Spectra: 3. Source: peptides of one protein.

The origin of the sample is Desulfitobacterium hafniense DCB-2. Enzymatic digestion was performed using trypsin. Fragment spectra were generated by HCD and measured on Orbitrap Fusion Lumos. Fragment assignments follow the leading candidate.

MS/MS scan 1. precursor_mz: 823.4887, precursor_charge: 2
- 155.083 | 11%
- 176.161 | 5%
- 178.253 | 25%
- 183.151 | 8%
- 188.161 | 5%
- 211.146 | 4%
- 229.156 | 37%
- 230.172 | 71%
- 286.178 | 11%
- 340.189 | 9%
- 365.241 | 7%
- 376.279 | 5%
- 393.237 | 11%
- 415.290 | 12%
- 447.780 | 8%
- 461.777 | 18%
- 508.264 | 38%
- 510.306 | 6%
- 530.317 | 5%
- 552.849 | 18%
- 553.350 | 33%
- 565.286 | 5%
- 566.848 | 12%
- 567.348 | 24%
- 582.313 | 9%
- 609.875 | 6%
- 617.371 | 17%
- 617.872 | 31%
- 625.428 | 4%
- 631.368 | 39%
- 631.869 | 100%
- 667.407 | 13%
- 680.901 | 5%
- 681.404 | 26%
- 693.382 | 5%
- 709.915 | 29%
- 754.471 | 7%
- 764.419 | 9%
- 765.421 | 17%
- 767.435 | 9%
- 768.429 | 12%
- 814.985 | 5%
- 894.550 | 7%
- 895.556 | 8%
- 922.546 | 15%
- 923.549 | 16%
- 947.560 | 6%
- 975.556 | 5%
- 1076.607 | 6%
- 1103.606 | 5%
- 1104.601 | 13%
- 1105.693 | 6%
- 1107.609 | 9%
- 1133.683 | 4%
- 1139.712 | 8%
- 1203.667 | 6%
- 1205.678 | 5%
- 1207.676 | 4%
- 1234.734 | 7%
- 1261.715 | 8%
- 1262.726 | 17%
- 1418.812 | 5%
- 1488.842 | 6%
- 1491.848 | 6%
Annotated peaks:
y2: 229.16
y3: 286.18
b1: 393.24
b2: 508.26
b3: 565.29
b4: 922.55
b5^2: 510.31
b6^2: 566.85
b7^2: 631.37
b8^2: 680.90
y2-18: 211.15
a1: 365.24
a4: 894.55
internal PIE: 340.19
internal DGK[TMT6plex]: 530.32
internal GK[TMT6plex]PI: 625.43
tag ion: 230.17
b4 13C: 923.55
What it could be:
- [TMT6plex]-YDGK[TMT6plex]PIEVGPL | 0.99

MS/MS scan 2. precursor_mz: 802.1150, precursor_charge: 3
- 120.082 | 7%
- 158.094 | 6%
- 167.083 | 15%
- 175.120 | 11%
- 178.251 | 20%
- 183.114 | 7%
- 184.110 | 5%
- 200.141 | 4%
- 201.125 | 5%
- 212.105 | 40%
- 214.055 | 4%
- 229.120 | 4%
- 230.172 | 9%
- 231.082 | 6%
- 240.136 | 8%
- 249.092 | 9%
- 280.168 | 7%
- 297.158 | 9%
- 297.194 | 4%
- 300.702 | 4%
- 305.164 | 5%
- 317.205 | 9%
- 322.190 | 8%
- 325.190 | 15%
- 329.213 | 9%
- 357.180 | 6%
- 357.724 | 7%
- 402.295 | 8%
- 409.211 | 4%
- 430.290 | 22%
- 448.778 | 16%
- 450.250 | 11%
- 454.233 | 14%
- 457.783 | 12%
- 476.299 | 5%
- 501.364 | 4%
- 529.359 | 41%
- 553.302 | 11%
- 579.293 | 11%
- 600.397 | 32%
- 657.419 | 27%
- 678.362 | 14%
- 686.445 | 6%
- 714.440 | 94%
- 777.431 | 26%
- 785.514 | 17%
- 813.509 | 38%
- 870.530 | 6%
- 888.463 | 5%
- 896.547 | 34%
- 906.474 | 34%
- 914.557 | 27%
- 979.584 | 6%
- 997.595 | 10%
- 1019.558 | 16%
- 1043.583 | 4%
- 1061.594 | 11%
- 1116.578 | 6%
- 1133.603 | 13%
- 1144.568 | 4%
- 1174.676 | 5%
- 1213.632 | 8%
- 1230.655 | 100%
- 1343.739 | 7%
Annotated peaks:
y1: 175.12
y2: 322.19
y3: 450.25
y4: 579.29
y5: 678.36
y6: 777.43
y7: 906.47
y8: 1019.56
y9: 1133.60
y10: 1230.66
y11: 1343.74
b1: 317.21
b2: 430.29
b3: 529.36
b4: 600.40
b5: 657.42
b6: 714.44
b7: 813.51
b8: 914.56
b9: 1061.59
b10: 1174.68
y1-17: 158.09
y2-17: 305.16
y7-18: 888.46
y9-17: 1116.58
y10-17: 1213.63
b8-18: 896.55
b9-64: 997.60
b9-18: 1043.58
a2: 402.30
a3: 501.36
a6: 686.45
a7: 785.51
internal VT-18: 183.11
internal PN-28: 184.11
internal VT: 201.13
internal PN: 212.11
internal EV: 229.12
internal TM[Oxidation]-18: 231.08
internal TM[Oxidation]: 249.09
internal LPN: 325.19
internal NIE: 357.18
internal PNIE: 454.23
internal PNIEV: 553.30
Imm-F: 120.08
tag ion: 230.17
What it could be:
- [TMT6plex]-SIVAGGVTM[Oxidation]LPNIEVVEQFR | 0.99

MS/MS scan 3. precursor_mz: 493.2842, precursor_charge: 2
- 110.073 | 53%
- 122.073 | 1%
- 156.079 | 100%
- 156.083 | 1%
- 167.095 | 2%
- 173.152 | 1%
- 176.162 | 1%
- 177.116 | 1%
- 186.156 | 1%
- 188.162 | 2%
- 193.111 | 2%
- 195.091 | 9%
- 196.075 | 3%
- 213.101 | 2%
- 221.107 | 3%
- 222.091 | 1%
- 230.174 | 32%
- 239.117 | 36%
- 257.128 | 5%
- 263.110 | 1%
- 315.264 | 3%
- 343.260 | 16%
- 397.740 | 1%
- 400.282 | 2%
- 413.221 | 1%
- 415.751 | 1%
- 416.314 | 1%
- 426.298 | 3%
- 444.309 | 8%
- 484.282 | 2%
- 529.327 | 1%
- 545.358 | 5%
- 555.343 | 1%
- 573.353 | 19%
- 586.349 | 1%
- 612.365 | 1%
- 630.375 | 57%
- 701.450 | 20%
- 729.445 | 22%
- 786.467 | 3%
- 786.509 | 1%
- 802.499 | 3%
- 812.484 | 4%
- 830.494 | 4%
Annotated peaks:
y1: 156.08
y2: 257.13
y4: 413.22
b1: 343.26
b2: 444.31
b3: 573.35
b4: 630.38
b5: 729.45
b6: 830.49
y2-18: 239.12
b2-18: 426.30
b3-18: 555.34
b4-18: 612.37
b6-18: 812.48
a1: 315.26
a2: 416.31
a3: 545.36
a5: 701.45
a6: 802.50
precursor-18^2: 484.28
Imm-H: 110.07
tag ion: 230.17
What it could be:
- [TMT6plex]-ITEGVTH | 0.99

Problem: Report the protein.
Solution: Hydrogen:quinone oxidoreductase (Dhaf_2742, B8FWF6).

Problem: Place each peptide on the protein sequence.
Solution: SIVAGGVTMLPNIEVVEQFR (200-219), ITEGVTH (298-304), YDGKPIEVGPL (339-349).

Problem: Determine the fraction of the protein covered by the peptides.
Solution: 38 of the 518 residues, or 7%.